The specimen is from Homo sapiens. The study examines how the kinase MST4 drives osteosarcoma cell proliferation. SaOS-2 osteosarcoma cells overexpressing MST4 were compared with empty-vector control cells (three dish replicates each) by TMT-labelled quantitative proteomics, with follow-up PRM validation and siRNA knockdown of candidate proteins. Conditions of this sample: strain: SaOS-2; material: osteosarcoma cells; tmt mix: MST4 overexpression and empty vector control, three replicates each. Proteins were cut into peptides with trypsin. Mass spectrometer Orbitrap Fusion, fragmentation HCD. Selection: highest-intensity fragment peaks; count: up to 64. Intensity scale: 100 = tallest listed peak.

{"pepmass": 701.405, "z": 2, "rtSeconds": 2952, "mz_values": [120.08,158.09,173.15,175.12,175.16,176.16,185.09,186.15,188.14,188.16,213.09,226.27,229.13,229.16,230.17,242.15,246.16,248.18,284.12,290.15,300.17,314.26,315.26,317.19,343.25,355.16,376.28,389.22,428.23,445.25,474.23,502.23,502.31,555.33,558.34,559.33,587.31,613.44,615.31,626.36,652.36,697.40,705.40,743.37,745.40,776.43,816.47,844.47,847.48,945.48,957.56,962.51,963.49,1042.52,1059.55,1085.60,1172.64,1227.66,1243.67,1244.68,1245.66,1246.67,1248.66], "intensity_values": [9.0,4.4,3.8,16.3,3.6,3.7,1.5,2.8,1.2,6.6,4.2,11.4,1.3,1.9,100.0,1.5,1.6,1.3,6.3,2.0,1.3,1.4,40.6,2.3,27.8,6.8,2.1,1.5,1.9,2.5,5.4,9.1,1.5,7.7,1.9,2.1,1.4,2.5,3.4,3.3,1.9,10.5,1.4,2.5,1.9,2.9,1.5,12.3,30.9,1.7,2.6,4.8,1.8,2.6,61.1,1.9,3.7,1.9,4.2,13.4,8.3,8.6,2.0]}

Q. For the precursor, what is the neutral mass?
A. The expression (m/z − 1.00728) × 2 evaluates to 1400.795 Da.

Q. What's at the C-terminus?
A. The residue is arginine (R).

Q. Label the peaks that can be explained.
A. 175.12 is y1 +R; 246.16 is y2 +A; 317.19 is y3 +A; 445.25 is y4 +Q; 558.34 is y5 +I; 705.40 is y6 +F; 776.43 is y7 +A; 847.48 is y8 +A; 962.51 is y9 +D; 1059.55 is y10 +P; 343.25 is b1 +(+229.16)-I; 555.33 is b3 +PD; 697.40 is b5 +AA; 844.47 is b6 +F; 957.56 is b7 +I; 158.09 is y1-NH3; 229.13 is y2-NH3; 300.17 is y3-NH3; 428.23 is y4-NH3; 945.48 is y9-NH3; 1042.52 is y10-NH3; 315.26 is a1; 185.09 is internal-PD-CO; 213.09 is internal-PD; 242.15 is internal-IQ; 284.12 is internal-PDA; 290.15 is internal-AAF; 355.16 is internal-PDAA; 389.22 is internal-FIQ; 502.23 is internal-PDAAF; 615.31 is internal-PDAAFI; 120.08 is F immonium; 230.17 is intact tag

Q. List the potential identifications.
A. (+229.16)-IPDAAFIQAAR, 99%